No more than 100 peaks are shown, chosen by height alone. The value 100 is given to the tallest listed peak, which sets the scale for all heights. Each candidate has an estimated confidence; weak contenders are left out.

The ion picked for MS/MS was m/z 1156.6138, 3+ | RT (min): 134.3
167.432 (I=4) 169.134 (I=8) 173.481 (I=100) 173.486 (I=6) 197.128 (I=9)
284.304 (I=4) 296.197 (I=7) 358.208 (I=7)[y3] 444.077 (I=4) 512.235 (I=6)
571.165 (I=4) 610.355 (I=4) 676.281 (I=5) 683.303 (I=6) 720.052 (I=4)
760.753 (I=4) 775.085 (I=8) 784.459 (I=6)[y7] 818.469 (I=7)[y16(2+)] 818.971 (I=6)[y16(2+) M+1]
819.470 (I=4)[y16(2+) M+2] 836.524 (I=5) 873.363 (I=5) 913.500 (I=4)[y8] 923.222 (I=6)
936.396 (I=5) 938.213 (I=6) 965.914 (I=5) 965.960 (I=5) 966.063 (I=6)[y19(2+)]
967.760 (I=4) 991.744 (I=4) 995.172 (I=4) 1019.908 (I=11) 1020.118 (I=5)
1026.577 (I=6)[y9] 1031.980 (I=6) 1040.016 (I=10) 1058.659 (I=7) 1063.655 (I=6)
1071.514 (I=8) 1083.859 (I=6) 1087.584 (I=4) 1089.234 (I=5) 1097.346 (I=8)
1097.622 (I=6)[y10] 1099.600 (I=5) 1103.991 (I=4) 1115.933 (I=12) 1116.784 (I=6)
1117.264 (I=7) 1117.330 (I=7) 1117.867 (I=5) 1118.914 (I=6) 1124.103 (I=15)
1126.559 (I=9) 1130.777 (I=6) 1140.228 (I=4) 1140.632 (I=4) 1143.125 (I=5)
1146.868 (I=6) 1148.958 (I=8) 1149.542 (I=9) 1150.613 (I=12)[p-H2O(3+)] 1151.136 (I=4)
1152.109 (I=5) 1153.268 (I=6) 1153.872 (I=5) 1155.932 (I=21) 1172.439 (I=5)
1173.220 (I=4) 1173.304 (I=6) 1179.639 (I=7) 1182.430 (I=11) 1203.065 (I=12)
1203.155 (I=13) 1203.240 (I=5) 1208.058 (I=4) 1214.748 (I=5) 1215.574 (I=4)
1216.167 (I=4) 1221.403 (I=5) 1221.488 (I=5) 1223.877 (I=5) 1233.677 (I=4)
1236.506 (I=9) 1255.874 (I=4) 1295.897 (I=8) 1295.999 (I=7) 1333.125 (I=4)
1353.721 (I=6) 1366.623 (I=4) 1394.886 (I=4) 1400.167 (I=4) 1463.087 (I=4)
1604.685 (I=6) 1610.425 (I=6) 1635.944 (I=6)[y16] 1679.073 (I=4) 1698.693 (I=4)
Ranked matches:
1. ETLDKYEFPGDEIPVVPGSALLALEALIENPK (0.60)

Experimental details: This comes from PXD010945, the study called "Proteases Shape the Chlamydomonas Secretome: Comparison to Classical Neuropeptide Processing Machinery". Sample: Chlamydomonas reinhardtii. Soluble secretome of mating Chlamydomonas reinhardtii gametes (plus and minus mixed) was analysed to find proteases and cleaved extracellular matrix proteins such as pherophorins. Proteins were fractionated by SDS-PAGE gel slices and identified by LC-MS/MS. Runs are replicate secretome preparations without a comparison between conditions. Conditions of this sample: material: soluble secretome of mating gametes; extract: SDS-PAGE gel slice, tryptic digest. Cleaved with trypsin. MS instrument: Orbitrap Fusion | fragmentation: HCD.